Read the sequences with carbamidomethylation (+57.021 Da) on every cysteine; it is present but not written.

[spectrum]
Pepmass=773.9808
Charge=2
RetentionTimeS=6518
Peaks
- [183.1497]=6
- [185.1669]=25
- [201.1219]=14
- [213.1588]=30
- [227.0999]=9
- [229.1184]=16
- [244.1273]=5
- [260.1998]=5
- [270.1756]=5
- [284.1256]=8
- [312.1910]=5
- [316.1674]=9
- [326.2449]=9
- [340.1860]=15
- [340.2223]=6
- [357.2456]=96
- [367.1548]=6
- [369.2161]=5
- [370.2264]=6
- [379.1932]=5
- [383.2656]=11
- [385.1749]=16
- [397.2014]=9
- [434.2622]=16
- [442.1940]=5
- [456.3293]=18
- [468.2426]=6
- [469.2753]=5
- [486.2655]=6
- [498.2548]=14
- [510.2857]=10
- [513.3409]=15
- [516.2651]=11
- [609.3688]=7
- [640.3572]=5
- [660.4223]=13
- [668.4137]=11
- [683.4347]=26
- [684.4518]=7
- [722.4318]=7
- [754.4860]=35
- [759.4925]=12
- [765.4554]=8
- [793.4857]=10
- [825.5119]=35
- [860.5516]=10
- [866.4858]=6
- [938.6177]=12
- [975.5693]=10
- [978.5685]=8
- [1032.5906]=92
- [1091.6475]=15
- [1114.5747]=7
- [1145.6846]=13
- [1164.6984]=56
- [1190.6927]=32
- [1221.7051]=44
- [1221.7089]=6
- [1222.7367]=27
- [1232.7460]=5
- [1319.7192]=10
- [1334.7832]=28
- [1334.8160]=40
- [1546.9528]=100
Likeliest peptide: VILGPELAAGLGVPLK - secure
Elemental formula: C73H127N17O19
Error: -1.5 ppm
Explained intensity: 54%
Cleavages seen: 11 of 15
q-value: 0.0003
Fragment assignments: precursor at 1546.95 | y3 at 357.25 | y12 at 1164.70 | y14 at 1334.82 | y8 at 754.49 | y9 at 825.51 | b13 at 1190.69 | b2 at 213.16 | y7 at 683.43 | a2 at 185.17 | b12 at 1091.65 | internal PEL at 340.19 | y5 at 513.34 | y10 at 938.62 | b4 at 383.27 | b8 at 793.49 | b3 at 326.24 | internal GPE at 284.13 | precursor-NH3++ at 765.46 | b6 at 609.37 | b7 at 722.43 | y3-NH3 at 340.22 | y13 at 1221.71 | y2 at 260.20

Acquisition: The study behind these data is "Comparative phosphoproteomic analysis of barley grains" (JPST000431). The study asks how abscisic acid signalling through protein phosphorylation changes during after-ripening, when barley seed dormancy is lost. Phosphoproteomes of embryos from barley grains were compared. Sample conditions: organism: Hordeum vulgare; material: seed embryo; extract: phosphopeptide enrichment (HAMMOC). Peptides were produced with trypsin as the protease. Mass spectrometer: TripleTOF 5600.